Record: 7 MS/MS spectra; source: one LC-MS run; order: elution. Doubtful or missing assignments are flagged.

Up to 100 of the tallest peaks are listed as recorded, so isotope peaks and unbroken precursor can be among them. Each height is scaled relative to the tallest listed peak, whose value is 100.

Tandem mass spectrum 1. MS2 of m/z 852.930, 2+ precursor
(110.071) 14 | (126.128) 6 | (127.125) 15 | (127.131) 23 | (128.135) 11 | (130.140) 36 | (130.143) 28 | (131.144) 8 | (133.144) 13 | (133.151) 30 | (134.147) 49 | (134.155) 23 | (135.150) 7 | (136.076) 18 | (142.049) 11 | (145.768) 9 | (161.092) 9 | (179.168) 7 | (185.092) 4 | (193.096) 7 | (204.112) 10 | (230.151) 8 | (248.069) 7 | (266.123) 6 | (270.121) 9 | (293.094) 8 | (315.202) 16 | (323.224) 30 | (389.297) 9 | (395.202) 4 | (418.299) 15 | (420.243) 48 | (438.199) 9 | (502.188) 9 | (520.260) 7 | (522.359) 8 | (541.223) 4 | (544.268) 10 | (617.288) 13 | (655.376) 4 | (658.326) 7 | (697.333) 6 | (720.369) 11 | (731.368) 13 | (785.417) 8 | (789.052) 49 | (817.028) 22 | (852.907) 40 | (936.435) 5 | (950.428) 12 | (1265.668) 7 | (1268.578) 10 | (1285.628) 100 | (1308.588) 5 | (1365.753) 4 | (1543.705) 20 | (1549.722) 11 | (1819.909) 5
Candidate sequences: no confident match

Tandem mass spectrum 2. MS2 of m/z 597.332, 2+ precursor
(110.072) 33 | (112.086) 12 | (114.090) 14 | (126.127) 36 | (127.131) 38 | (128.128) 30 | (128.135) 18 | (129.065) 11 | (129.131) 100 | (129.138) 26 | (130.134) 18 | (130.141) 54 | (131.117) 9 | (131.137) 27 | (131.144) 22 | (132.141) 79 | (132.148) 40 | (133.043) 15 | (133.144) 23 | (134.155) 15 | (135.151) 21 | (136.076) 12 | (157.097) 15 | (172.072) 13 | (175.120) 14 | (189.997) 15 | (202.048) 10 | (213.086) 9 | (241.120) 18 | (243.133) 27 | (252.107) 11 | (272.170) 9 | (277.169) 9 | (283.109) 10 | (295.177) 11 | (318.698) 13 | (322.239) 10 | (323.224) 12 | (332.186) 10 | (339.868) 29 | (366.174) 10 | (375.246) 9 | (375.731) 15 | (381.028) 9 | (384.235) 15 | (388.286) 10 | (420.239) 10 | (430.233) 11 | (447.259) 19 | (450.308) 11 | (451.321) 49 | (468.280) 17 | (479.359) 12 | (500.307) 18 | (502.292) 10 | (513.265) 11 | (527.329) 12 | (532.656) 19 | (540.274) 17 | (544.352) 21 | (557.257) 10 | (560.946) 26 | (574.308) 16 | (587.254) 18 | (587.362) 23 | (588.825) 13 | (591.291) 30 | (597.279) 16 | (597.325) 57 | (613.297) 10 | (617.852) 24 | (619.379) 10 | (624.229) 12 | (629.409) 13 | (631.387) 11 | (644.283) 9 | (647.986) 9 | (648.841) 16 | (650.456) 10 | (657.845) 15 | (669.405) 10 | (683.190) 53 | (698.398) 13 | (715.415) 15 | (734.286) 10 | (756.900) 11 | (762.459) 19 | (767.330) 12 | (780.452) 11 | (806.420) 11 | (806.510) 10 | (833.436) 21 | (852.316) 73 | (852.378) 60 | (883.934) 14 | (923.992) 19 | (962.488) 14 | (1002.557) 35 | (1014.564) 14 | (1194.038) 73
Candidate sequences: unknown

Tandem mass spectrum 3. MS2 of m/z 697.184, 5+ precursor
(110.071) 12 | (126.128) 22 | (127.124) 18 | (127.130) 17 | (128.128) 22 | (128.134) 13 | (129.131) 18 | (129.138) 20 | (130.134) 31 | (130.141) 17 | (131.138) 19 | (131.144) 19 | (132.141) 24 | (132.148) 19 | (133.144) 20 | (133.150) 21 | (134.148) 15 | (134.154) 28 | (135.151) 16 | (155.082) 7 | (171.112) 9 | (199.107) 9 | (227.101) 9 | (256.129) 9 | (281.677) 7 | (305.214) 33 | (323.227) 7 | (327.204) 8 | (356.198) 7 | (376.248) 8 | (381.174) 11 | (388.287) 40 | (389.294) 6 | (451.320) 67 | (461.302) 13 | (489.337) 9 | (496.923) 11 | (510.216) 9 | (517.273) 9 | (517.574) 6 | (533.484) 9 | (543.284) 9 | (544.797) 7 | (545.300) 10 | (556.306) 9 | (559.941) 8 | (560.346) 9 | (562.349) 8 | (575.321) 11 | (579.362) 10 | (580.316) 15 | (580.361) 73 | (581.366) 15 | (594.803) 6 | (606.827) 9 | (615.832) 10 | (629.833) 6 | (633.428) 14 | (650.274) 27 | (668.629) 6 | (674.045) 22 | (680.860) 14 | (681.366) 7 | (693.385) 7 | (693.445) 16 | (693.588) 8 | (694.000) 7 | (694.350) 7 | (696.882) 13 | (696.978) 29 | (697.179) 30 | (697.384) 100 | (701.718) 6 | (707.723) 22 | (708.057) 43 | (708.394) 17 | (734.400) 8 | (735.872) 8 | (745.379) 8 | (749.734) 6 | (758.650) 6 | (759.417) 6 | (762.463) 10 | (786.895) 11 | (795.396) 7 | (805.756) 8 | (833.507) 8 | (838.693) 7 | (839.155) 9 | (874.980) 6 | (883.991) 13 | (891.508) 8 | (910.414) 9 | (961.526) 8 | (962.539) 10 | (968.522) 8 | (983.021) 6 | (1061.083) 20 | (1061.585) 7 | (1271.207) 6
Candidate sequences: no confident match

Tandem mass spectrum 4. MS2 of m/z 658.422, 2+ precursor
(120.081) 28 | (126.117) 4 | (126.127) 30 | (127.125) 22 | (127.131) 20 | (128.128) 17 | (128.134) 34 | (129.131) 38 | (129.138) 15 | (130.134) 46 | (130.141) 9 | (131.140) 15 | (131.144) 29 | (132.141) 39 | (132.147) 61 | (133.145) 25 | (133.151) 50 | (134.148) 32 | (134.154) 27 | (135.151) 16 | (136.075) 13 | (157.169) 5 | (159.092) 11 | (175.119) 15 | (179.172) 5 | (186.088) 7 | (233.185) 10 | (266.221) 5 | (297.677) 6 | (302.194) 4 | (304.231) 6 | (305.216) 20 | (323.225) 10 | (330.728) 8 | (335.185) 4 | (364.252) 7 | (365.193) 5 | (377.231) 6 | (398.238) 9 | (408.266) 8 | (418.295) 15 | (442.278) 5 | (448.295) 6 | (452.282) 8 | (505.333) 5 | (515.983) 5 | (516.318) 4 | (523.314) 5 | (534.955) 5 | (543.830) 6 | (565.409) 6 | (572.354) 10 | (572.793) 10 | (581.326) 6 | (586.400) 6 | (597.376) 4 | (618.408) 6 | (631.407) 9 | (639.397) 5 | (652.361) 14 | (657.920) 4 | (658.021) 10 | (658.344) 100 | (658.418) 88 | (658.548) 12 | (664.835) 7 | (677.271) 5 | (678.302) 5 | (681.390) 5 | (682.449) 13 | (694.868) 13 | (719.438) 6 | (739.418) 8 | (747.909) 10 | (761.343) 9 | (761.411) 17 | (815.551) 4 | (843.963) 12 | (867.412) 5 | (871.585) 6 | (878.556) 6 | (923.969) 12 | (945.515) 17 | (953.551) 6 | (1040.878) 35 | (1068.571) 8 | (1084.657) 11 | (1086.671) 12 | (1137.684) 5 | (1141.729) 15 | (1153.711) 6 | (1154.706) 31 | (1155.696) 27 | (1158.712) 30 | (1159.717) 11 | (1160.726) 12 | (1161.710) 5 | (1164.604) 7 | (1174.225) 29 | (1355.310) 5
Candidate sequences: {"(+304.21)-LNVLANVIR": "40%", "other": "60%"}
Fragment matches:
126.12 tag reporter
126.13 tag reporter
127.13 tag reporter
127.13 tag reporter
128.13 tag reporter
128.13 tag reporter
129.13 tag reporter
129.14 tag reporter
130.13 tag reporter
130.14 tag reporter
131.14 tag reporter
131.14 tag reporter
132.14 tag reporter
132.15 tag reporter
133.15 tag reporter
133.15 tag reporter
134.15 tag reporter
134.15 tag reporter
135.15 tag reporter
175.12 y1
305.22 intact tag
418.30 b1
572.35 y5
631.41 b3
1141.73 b8

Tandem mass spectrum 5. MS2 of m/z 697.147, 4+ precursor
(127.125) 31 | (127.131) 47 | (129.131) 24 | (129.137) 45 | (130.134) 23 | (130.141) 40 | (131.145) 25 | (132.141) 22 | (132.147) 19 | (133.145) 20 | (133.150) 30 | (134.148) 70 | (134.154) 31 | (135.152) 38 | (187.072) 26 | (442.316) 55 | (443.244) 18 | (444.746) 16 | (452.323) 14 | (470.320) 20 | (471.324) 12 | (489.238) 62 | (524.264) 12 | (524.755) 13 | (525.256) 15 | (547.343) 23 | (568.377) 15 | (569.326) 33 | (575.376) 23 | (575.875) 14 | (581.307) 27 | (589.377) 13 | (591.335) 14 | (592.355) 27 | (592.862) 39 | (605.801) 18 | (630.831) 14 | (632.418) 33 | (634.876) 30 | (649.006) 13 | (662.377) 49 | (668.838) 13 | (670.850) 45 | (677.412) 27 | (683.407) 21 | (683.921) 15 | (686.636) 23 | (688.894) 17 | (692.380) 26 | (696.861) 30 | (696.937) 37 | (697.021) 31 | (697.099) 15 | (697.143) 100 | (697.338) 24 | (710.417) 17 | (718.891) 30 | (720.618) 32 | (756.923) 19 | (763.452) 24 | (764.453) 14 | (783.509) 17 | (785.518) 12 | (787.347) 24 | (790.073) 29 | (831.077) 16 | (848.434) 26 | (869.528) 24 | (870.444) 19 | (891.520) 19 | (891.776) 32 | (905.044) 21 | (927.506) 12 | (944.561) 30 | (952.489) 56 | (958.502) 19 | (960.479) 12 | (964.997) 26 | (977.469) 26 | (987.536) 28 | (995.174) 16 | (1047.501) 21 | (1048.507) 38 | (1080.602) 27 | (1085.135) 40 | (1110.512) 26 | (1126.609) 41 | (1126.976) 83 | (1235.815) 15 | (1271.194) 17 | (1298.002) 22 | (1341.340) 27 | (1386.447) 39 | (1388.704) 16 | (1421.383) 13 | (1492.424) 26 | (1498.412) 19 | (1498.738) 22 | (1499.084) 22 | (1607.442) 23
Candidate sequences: no reliable match

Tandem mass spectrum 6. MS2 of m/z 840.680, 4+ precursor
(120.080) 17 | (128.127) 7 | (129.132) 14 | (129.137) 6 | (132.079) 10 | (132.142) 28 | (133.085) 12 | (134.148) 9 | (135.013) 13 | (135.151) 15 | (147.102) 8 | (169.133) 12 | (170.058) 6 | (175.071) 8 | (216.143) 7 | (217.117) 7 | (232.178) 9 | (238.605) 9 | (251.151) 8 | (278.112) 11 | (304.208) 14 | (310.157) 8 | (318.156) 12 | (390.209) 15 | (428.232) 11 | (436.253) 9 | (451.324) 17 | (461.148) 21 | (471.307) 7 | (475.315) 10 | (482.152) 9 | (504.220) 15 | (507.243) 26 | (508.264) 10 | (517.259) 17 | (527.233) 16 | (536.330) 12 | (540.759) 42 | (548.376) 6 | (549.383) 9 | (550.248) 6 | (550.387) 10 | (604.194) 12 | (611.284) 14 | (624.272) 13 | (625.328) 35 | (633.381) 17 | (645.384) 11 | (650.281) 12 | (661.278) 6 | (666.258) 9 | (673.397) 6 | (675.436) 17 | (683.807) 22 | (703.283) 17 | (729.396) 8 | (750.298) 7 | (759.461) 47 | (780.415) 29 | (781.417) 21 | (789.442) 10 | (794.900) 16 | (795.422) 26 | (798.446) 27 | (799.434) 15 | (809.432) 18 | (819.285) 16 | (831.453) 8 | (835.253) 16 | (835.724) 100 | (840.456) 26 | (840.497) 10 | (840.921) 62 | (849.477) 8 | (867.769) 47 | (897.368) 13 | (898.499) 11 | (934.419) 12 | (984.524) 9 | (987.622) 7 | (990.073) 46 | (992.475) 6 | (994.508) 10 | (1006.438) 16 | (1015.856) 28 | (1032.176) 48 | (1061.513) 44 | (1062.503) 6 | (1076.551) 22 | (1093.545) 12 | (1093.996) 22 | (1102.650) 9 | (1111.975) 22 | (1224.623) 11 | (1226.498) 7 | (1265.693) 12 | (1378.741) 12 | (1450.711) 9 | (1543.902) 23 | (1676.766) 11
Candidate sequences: unknown

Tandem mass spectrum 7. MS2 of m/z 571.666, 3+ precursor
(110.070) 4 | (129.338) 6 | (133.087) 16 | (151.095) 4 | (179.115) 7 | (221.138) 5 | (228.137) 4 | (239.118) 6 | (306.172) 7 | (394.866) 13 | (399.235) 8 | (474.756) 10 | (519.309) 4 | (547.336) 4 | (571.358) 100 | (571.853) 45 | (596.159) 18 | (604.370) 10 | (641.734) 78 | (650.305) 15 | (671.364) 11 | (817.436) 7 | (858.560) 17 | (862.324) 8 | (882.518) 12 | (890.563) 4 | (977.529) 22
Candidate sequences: not identified

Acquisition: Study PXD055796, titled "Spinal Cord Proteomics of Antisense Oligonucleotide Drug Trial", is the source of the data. The sample under study is from Homo sapiens. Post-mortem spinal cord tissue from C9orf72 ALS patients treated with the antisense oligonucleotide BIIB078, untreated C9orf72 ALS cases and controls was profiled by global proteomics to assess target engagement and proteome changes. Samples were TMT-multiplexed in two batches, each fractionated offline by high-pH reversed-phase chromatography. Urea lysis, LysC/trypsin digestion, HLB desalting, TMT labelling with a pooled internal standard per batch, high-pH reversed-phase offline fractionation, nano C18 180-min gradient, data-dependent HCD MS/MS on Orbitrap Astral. Experimental condition: run type: fraction series; material: spinal cord tissue; extract: high-pH reversed-phase peptide fraction; fraction: 49. Proteins were cut into peptides with trypsin. Which instrument and fragmentation? Orbitrap Astral and HCD.